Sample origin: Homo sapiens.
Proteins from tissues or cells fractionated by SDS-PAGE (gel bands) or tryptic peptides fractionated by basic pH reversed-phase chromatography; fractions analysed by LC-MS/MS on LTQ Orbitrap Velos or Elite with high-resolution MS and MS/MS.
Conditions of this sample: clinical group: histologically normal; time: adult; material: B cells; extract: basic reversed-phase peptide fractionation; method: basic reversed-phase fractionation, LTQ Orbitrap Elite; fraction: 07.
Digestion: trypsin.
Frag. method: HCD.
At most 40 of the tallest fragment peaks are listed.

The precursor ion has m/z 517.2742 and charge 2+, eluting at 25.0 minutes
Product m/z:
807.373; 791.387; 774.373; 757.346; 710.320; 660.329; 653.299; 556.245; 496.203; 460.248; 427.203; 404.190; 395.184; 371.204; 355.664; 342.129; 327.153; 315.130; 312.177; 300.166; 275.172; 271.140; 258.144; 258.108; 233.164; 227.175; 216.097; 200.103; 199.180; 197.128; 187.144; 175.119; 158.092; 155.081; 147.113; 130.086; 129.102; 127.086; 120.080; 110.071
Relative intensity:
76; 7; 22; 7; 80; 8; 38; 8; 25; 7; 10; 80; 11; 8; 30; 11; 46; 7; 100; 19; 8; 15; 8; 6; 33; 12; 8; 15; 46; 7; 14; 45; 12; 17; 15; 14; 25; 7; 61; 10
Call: LLPGPEN[Deamidated]HR
P(correct): 0.99
Next best: none in contention
PTMs: deamidation on N7
Molecular formula: C45H72N14O14
Calculated mass: 1032.5352 Da
Error: -1.3 ppm
Intensity explained: 68%
Backbone bonds with an ion: 7 of 8
Protein's organism: Homo sapiens
Fragment assignments:
| m/z | ion |
|---|---|
| 110.071 | imm H |
| 127.086 | internal PG-CO |
| 155.081 | internal PG |
| 158.092 | y1-NH3 |
| 175.119 | y1 |
| 199.180 | a2 |
| 227.175 | b2 |
| 312.177 | y2 |
| 327.153 | y5++ |
| 342.129 | internal PEN[Deamidated] |
| 355.664 | y6++ |
| 395.184 | y7-H2O++ |
| 404.190 | y7++ |
| 427.203 | y3 |
| 496.203 | internal PGPEN[Deamidated] |
| 556.245 | y4 |
| 653.299 | y5 |
| 710.320 | y6 |
| 807.373 | y7 |